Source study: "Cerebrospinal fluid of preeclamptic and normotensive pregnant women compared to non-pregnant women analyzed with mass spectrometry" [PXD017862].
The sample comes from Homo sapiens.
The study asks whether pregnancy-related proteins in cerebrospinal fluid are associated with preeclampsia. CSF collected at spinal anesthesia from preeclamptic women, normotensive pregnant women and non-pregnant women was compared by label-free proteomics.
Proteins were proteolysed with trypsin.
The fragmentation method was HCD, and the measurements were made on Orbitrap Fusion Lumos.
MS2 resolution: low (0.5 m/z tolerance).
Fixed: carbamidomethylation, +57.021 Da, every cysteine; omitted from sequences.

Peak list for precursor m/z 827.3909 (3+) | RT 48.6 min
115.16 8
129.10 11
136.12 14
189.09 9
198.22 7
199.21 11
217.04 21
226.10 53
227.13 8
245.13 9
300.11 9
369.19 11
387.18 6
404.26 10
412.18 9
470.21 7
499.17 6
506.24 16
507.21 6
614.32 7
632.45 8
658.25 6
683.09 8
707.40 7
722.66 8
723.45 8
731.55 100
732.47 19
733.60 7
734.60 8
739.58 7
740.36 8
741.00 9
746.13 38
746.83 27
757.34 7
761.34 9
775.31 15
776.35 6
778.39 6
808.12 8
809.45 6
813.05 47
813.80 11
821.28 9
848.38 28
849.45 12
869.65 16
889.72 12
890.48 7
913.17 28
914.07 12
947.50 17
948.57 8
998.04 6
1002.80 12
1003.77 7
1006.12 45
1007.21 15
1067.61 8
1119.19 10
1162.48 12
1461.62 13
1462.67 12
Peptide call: DEPQWSLYPSDSQVSEEVKTR
Reliability: firm, 99%
Alternatives: none found
Modified residues: none; Chemical formula: C107H162N28O40; Monoisotopic mass: 2479.1503 Da; Mass error: +0.2 ppm; Cleavages seen: 13 of 20; Source protein: Secretogranin-1 (CHGB, P05060); Location: 135-155; Protein's organism: Homo sapiens; Neutral mass: 2479.151 Da; Specificity: one end was not made by the enzyme; Stretches of unproven order: D1-E2, P3-Q4, S10-D11, S12-Q13, E17-V18, K19-R21
Peak labels:
404.26: y3
632.45: y5
761.34: y6
848.38: y7
947.50: y8
1162.48: y10
683.09: y12++
1461.62: y13
731.55: y13++
813.05: y14++
869.65: y15++
913.17: y16++
1006.12: y17++
746.13: y19+++
245.13: b2
470.21: b4
387.18: y3-NH3
614.32: y5-H2O
217.04: a2
821.28: p-H2O+++
136.12: immonium Y
849.45: y7 M+1
948.57: y8 M+1
1462.67: y13 M+1